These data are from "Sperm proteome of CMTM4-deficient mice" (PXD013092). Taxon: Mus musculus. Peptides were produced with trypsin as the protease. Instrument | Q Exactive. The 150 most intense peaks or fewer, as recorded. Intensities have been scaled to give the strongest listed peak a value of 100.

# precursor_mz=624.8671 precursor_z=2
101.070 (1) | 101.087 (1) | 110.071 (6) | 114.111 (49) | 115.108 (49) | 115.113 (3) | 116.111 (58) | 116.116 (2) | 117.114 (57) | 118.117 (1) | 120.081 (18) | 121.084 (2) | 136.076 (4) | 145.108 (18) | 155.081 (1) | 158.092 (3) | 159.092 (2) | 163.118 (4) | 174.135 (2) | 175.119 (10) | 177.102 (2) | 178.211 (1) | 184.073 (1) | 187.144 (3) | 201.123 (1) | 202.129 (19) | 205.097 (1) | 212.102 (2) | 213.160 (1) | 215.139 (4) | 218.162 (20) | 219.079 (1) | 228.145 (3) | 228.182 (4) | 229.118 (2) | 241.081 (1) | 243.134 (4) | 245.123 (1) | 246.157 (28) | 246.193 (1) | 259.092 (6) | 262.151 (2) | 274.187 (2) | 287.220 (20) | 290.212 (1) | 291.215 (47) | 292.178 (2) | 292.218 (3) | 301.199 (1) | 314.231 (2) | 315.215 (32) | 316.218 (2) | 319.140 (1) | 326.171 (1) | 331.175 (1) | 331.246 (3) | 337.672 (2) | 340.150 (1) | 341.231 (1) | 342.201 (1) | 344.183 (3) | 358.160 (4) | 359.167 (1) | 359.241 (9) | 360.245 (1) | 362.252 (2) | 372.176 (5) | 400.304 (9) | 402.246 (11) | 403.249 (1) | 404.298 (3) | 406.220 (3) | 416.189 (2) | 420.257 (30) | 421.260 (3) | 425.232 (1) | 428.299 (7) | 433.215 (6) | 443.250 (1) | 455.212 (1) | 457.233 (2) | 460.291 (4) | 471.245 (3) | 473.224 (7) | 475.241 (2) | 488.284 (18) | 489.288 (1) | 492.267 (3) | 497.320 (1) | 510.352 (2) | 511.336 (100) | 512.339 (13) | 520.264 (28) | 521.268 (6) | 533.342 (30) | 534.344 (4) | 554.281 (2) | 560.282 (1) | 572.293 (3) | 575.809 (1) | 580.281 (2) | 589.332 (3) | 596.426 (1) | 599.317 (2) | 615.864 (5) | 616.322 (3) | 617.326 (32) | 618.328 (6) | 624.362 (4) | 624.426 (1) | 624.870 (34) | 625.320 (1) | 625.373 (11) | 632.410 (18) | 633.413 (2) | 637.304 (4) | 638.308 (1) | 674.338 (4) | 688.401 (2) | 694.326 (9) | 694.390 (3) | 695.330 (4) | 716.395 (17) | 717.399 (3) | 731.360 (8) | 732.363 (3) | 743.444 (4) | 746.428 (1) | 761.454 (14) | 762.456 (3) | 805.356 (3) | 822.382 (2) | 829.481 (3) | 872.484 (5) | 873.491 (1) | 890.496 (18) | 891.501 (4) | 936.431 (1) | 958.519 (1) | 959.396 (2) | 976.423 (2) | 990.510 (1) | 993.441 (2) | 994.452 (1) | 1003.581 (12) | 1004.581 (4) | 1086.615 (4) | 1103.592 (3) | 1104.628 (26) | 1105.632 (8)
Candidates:
1. [+144.1021]-TIEEVIEK[+144.1021] [low, 50%]
2. [+144.1021]-TLEEVLEK[+144.1021] [low, 50%]
The sequence fits with Ile and with Leu.
Precursor neutral mass: 1247.720 Da
Explained peaks (top candidate): y1 291.22 | y2 420.26 | y3 533.34 | y4 632.41 | y5 761.45 | y6 890.50 | y7 1003.58 | b1 246.16 | b2 359.24 | b3 488.28 | b4 617.33 | b5 716.40 | b6 829.48 | b7 958.52 | y1-NH3 274.19 | y2-H2O 402.25 | y5-H2O 743.44 | y6-H2O 872.48 | b2-H2O 341.23 | b4-H2O 599.32 | a1 218.16 | a2 331.25 | a3 460.29 | a4 589.33 | a5 688.40 | p-H2O²⁺ 615.86 | p²⁺ 624.87 | int. EV-CO 201.12 | int. VI 213.16 | int. IE-CO 215.14 | int. EV 229.12 | int. EE-H2O 241.08 | int. IE 243.13 | int. EE 259.09 | int. EEV-H2O 340.15 | int. EVI 342.20 | int. EEV 358.16 | int. IEE 372.18 | int. IEEV 471.25 | tag ion 145.11 | reporter ion 114.11 | reporter ion 115.11 | reporter ion 115.11 | reporter ion 116.11 | reporter ion 116.12 | reporter ion 117.11 | reporter ion+i 118.12 | y1+i 292.22 | int. EEV+i 359.17 | b2+i 360.25 | y2-H2O+i 403.25 | y2+i 421.26 | b3+i 489.29 | y3+i 534.34 | b4+i 618.33 | p²⁺+i 625.37 | y4+i 633.41 | b5+i 717.40 | y5+i 762.46 | y6-H2O+i 873.49 | y6+i 891.50 | y7+i 1004.58